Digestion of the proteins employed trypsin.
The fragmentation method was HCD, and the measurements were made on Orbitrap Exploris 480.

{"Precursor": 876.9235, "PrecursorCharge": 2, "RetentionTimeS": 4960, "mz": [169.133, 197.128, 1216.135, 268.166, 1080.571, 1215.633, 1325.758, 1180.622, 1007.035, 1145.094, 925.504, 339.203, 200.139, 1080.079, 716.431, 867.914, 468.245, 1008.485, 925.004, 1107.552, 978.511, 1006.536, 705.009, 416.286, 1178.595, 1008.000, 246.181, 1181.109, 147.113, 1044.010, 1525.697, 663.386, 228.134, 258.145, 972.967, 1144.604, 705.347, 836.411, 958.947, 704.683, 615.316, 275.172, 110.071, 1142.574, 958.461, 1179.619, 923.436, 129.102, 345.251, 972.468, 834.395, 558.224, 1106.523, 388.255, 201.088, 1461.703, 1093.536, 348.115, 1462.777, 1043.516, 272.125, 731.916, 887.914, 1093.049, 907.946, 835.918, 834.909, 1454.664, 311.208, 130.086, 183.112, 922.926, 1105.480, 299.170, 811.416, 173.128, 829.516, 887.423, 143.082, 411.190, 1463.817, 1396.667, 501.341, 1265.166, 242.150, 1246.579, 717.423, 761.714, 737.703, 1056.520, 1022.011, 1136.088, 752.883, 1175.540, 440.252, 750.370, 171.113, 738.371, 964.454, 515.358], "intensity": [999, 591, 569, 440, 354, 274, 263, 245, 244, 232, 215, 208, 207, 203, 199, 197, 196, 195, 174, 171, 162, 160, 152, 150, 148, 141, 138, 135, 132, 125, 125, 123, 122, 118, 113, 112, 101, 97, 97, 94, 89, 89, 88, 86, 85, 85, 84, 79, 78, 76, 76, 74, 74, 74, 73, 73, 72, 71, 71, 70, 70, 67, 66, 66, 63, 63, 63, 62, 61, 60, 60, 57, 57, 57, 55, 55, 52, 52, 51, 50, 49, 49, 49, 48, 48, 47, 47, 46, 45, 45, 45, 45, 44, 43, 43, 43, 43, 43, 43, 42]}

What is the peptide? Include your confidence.
QVAEM[Oxidation]AEC[Methylthio]IGSALIQK (confidence 0.99)

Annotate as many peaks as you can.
{"129.102": "y1-H2O", "130.086": "y1-NH3", "147.113": "y1", "200.139": "a2", "228.134": "b2", "258.145": "y2-NH3", "275.172": "y2", "299.170": "b3", "388.255": "y3", "411.190": "b4-NH3", "501.341": "y4", "558.224": "b5-NH3", "716.431": "y7", "829.516": "y8", "867.914": "precursor-H2O^2+", "978.511": "y9", "1107.552": "y10", "1178.595": "y11", "1454.664": "y13", "1461.703": "y14-CH4SO", "1525.697": "y14"}

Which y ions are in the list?
y1, y2, y3, y4, y7, y8, y9, y10, y11, y13 and y14.

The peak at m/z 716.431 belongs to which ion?
m/z: 716.431 | Ion: y7 | Description: the last 7 residues (GSALIQK), charge 1+